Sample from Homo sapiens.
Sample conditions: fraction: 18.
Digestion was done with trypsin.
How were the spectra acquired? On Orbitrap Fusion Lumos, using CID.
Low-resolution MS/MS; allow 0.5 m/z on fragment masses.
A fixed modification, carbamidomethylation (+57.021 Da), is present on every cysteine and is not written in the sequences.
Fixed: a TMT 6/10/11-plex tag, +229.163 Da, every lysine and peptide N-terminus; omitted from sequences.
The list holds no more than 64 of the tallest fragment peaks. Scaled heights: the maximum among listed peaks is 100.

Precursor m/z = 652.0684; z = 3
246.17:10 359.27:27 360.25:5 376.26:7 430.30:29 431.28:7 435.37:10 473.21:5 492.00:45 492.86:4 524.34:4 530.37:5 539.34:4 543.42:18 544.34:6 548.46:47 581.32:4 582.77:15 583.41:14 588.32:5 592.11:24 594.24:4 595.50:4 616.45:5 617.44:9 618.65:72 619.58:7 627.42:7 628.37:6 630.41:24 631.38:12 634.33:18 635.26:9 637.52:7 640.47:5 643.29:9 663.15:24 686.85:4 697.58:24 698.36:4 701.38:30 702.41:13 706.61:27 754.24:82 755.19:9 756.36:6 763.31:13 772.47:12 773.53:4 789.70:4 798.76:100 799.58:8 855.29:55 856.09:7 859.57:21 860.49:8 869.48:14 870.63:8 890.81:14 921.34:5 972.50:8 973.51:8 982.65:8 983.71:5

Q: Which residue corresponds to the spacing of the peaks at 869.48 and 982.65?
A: Difference 113.17, in line with leucine or isoleucine (L/I) (residue mass 113.08).

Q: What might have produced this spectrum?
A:
1) AVLAGDLILSAASIALAR: firm, 99%

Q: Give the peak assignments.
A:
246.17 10 y(2)
359.27 27 y(3)
360.25 5 y(3) M+1
376.26 7 ?
430.30 29 y(4)
431.28 7 y(4) M+1
435.37 10 ?
473.21 5 ?
492.00 45 b(8)^2
492.86 4 ?
524.34 4 ?
530.37 5 ?
539.34 4 b(9)-H2O^2
543.42 18 y(5)
544.34 6 y(5) M+1
548.46 47 b(9)^2
581.32 4 ?
582.77 15 ?
583.41 14 ?
588.32 5 ?
592.11 24 b(10)^2
594.24 4 ?
595.50 4 ?
616.45 5 ?
617.44 9 ?
618.65 72 b(11)-H2O^2
619.58 7 ?
627.42 7 b(11)^2
628.37 6 ?
630.41 24 y(6)
631.38 12 y(6) M+1
634.33 18 ?
635.26 9 ?
637.52 7 ?
640.47 5 ?
643.29 9 ?
663.15 24 b(12)^2
686.85 4 ?
697.58 24 b(13)-H2O^2
698.36 4 ?
701.38 30 y(7)
702.41 13 y(7) M+1
706.61 27 b(13)^2
754.24 82 b(14)-H2O^2
755.19 9 ?
756.36 6 ?
763.31 13 b(14)^2
772.47 12 y(8)
773.53 4 y(8) M+1
789.70 4 ?
798.76 100 b(15)^2
799.58 8 ?
855.29 55 b(16)^2
856.09 7 ?
859.57 21 y(9)
860.49 8 y(9) M+1
869.48 14 b(7)
870.63 8 b(7) M+1
890.81 14 b(17)^2
921.34 5 ?
972.50 8 y(10)
973.51 8 ?
982.65 8 b(8)
983.71 5 b(8) M+1

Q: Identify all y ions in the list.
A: y2, y3, y4, y5, y6, y7, y8, y9 and y10.

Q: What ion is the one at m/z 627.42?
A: Peak at m/z 627.42, assigned b(11)^2: the first 11 residues (AVLAGDLILSA), charge 2+.

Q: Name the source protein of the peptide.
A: All trans-polyprenyl-diphosphate synthase PDSS1 (PDSS1, Q5T2R2), residues 204 to 221.

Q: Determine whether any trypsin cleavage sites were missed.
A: No, none.